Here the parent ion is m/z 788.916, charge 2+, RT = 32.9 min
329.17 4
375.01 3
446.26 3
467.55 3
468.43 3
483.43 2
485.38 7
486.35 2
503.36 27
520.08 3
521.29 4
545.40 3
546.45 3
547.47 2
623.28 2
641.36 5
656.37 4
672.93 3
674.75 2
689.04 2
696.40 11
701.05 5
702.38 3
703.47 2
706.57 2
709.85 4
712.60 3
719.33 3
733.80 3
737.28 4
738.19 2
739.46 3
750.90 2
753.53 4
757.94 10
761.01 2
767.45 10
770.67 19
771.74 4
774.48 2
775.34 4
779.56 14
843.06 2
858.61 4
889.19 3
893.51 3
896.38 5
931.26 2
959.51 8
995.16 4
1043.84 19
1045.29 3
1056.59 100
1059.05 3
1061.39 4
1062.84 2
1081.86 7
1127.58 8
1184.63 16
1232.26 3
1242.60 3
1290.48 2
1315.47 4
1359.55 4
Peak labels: [(446.26, "y4"), (545.40, "y5"), (858.61, "y8"), (959.51, "y9"), (1056.59, "y10"), (1127.58, "y11"), (1184.63, "y12"), (709.85, "y14²⁺"), (521.29, "b6"), (719.33, "b8"), (656.37, "y6-H2O"), (503.36, "b6-H2O"), (1242.60, "b13-H2O"), (779.56, "p-H2O²⁺")]
Best hit: GTSFGAPTAIEVEVAK [very high, 99%]
Chemical formula: C70H113N17O24 | Calculated monoisotopic mass: 1575.8144 Da | Intensity explained: 49% | Bond coverage: 8 of 15 | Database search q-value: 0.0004 | Neutral mass: 1575.817 Da

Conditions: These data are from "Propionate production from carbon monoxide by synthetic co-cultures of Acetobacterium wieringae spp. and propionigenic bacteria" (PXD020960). Species listed for the study: Acetobacterium wieringae and Anaerotignum neopropionicum DSM 3847. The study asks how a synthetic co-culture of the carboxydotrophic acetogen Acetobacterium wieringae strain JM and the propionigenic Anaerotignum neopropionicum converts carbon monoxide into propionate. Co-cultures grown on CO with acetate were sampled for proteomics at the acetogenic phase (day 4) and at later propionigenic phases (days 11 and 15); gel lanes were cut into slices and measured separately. Sample details: strain: Acetobacterium wieringae strain JM + Anaerotignum neopropionicum DSM 3847; material: cell pellet; treatment: carbon monoxide with 20 mM acetate; medium: basal medium with 1 mM formate, 0.1 g/L yeast extract, 20 mM acetate, CO/N2/CO2 (50:30:20) headspace; time: day 15; extract: SDS lysate, in-gel trypsin digest; fraction: gel slice 2. The proteins were cleaved with trypsin. How were the spectra acquired? On LTQ Orbitrap, using CID. Fragment tolerance: 0.5 m/z.